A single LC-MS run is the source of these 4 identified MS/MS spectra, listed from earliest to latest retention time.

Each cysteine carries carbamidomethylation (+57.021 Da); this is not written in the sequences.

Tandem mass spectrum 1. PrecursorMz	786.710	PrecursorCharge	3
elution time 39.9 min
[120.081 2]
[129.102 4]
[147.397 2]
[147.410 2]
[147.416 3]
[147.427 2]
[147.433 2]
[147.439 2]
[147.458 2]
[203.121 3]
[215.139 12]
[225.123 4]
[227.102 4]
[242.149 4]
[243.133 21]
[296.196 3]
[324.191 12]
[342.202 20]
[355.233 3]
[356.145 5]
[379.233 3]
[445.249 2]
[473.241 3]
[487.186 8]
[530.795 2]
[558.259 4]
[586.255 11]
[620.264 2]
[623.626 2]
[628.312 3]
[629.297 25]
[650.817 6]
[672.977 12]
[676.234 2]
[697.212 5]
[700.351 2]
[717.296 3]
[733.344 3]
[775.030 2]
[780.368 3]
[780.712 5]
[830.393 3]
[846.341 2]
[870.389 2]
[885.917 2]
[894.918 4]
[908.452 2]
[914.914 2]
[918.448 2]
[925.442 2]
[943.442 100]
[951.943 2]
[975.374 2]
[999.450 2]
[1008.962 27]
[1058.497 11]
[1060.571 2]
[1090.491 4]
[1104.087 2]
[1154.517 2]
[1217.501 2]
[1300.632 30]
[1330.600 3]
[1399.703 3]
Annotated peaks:
- y8, 918.448
- y10 +GD, 1090.491
- y12 +PL, 1300.632
- y12++, 650.817
- y13 +V, 1399.703
- y13++, 700.351
- y15++ +EM, 830.393
- y16++ +E, 894.918
- y17++ +P, 943.442
- y18++ +M, 1008.962
- y18+++, 672.977
- b2 +EL, 243.133
- b3 +V, 342.202
- b4 +M, 473.241
- b9, 1058.497
- y1-H2O, 129.102
- y16-H2O++, 885.917
- b2-H2O, 225.123
- b3-H2O, 324.191
- a2, 215.139
- a4, 445.249
- precursor-H2O+++, 780.712
- internal PE, 227.102
- internal PEE, 356.145
- internal MPEE, 487.186
- internal PEEMV, 586.255
Rank 1: ELVMPEEMVPLGDSNSHSMKK
Confidence: 90%
Cleavages seen: 9 of 20; Observed mass: 2357.108 Da

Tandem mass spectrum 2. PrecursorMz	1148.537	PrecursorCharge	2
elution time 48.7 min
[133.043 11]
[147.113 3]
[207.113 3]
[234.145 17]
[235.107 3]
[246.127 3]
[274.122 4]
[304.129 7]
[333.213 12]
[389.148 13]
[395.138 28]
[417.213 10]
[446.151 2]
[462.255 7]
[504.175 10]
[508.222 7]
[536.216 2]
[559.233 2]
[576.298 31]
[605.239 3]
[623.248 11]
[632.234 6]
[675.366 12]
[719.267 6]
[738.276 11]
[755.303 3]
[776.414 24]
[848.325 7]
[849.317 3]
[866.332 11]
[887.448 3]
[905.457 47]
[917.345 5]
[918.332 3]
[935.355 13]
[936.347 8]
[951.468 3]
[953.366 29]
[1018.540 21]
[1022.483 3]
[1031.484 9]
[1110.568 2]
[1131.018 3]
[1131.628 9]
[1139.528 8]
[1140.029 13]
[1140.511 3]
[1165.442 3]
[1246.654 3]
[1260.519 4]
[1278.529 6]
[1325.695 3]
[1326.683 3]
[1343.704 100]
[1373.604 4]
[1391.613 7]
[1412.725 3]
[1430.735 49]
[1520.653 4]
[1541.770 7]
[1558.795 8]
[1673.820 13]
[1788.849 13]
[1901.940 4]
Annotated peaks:
- y1 +K, 147.113
- y2 +S, 234.145
- y3 +V, 333.213
- y4 +E, 462.255
- y5 +N, 576.298
- y6 +V, 675.366
- y7 +T, 776.414
- y8 +E, 905.457
- y9 +I, 1018.540
- y10 +L, 1131.628
- y11 +D, 1246.654
- y12 +P, 1343.704
- y13 +S, 1430.735
- y14 +Q, 1558.795
- y15 +D, 1673.820
- y16 +D, 1788.849
- y17 +L, 1901.940
- y17++, 951.468
- y18++ +C, 1031.484
- b2 +SF, 235.107
- b3 +C, 395.138
- b4 +L, 508.222
- b5 +D, 623.248
- b6 +D, 738.276
- b7 +Q, 866.332
- b8 +S, 953.366
- b10 +PD, 1165.442
- b11 +L, 1278.529
- b12 +I, 1391.613
- b13 +E, 1520.653
- y8-H2O, 887.448
- y12-H2O, 1325.695
- y12-NH3, 1326.683
- y13-H2O, 1412.725
- y14-NH3, 1541.770
- y18-H2O++, 1022.483
- b5-H2O, 605.239
- b7-H2O, 848.325
- b8-H2O, 935.355
- b8-NH3, 936.347
- b11-H2O, 1260.519
- b12-H2O, 1373.604
- a2, 207.113
- precursor-H2O++, 1139.528
- precursor-NH3++, 1140.029
- internal CL-CO, 246.127
- internal CL, 274.122
- internal CLD, 389.148
- internal DDQS, 446.151
- internal CLDD, 504.175
- internal FCLD, 536.216
- imm C(cam), 133.043
Rank 1: SFCLDDQSPDLIETVNEVSK
Confidence: 99%
Cleavages seen: 18 of 19; Observed mass: 2295.059 Da

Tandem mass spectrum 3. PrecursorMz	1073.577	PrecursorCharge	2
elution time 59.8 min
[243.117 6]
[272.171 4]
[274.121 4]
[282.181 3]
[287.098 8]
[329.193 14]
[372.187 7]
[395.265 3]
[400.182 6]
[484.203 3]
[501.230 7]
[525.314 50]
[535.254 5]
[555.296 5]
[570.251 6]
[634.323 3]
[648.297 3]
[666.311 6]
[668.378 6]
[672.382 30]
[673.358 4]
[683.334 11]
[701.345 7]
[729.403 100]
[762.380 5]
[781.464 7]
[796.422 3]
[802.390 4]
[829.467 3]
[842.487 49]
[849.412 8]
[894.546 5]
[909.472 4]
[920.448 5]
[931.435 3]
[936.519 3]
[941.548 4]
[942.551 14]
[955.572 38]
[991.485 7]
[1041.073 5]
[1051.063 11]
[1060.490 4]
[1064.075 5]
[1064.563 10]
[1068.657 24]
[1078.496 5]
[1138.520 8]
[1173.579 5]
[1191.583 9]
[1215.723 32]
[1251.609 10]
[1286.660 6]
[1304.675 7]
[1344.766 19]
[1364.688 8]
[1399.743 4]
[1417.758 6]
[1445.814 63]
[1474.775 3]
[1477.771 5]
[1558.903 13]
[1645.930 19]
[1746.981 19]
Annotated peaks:
- y2 +PR, 272.171
- y3 +G, 329.193
- y5 +PV, 525.314
- y6 +F, 672.382
- y7 +G, 729.403
- y8 +L, 842.487
- y9 +L, 955.572
- y10 +L, 1068.657
- y11 +F, 1215.723
- y12 +E, 1344.766
- y13 +T, 1445.814
- y14 +I, 1558.903
- y15 +S, 1645.930
- y16 +T, 1746.981
- b3 +GDN, 287.098
- b4 +I, 400.182
- b5 +T, 501.230
- b7 +SI, 701.345
- b8 +T, 802.390
- b9 +E, 931.435
- b10 +F, 1078.496
- b11 +L, 1191.583
- b12 +L, 1304.675
- b13 +L, 1417.758
- b14 +G, 1474.775
- b5-NH3, 484.203
- b6-H2O, 570.251
- b7-H2O, 683.334
- b10-H2O, 1060.490
- b11-H2O, 1173.579
- b12-H2O, 1286.660
- b13-H2O, 1399.743
- a4, 372.187
Rank 1: GDNITSITEFLLLGFPVGPR
Confidence: 99%
Cleavages seen: 15 of 19; Observed mass: 2145.139 Da

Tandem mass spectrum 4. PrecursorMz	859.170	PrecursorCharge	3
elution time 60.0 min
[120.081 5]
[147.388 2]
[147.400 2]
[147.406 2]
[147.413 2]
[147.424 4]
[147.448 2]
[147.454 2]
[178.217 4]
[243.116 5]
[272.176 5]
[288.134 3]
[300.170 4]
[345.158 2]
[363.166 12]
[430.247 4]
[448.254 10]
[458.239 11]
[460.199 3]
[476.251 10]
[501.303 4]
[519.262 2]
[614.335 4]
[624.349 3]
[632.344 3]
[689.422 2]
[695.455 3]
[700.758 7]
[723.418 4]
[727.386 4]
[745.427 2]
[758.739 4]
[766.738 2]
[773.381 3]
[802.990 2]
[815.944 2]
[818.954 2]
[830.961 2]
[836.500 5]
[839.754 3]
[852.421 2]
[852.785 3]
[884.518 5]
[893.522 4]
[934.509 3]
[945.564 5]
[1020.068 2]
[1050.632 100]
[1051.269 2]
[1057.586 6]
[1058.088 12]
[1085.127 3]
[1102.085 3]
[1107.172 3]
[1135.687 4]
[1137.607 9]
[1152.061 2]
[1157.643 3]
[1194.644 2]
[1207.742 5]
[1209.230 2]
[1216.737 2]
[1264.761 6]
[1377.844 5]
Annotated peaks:
- y4, 501.303
- y8, 884.518
- y11 +PLI, 1207.742
- y12 +G, 1264.761
- y13 +L, 1377.844
- y13++, 689.422
- y15++ +QV, 802.990
- y17++ +WV, 945.564
- y19++ +PL, 1050.632
- y20++ +I, 1107.172
- y21++ +G, 1135.687
- y22++ +F, 1209.230
- b4, 363.166
- b5 +I, 476.251
- b3-H2O, 288.134
- b4-H2O, 345.158
- b5-H2O, 458.239
- a5, 448.254
- internal LW-CO, 272.176
- internal LW, 300.170
- internal PLWVQ, 624.349
- internal PLWVQV, 723.418
- imm F, 120.081
Rank 1: GTFGIPLWVQVLGPLIGVQVPKEK
Confidence: 90%
Cleavages seen: 11 of 23; Observed mass: 2574.488 Da

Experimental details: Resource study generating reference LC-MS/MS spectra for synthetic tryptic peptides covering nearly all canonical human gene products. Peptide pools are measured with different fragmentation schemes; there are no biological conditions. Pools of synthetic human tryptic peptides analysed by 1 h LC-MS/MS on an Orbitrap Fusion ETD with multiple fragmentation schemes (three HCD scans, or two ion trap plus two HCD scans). Which fragmentation method? HCD. The peptides are synthetic standards.